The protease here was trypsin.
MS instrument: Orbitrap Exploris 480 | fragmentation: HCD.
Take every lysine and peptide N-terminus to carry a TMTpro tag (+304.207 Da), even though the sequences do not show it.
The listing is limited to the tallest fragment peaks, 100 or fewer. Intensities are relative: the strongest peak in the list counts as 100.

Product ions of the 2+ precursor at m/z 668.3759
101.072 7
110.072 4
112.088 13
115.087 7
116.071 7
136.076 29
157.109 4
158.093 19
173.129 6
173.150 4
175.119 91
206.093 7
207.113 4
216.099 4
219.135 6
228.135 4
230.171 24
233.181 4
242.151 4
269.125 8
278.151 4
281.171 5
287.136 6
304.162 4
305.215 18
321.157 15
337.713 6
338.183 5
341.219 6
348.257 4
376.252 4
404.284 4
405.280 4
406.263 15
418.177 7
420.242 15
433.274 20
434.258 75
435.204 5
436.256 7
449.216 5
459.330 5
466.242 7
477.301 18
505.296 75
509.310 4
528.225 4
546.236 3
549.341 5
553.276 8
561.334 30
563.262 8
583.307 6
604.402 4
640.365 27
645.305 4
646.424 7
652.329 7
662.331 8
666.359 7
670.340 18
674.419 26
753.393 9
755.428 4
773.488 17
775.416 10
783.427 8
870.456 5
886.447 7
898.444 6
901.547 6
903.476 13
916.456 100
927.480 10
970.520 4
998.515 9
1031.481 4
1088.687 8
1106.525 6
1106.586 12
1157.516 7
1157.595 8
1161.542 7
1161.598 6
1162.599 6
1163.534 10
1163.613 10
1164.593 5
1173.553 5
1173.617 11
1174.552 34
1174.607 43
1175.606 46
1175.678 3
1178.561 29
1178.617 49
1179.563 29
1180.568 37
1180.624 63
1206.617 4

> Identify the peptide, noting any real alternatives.
QQLVQMER
Confidence: firm, 99%

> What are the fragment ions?
y1	175.119
y2	304.162
y3	435.204
y4	563.262
y5	662.331
y6	775.416
y7	903.476
b1	433.274
b2	561.334
b3	674.419
b4	773.488
b5	901.547
y1-H2O	157.109
y1-NH3	158.093
y2-NH3	287.136
y3-NH3	418.177
y4-NH3	546.236
y5-NH3	645.305
y7-NH3	886.447
a1	405.280
a3	646.424
QLV internal	341.219
imm(Q)	101.072
imm(R-NH3)	112.088
cleaved tag	305.215

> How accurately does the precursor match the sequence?
The error is +5.3 ppm relative to the theoretical m/z of 668.3723.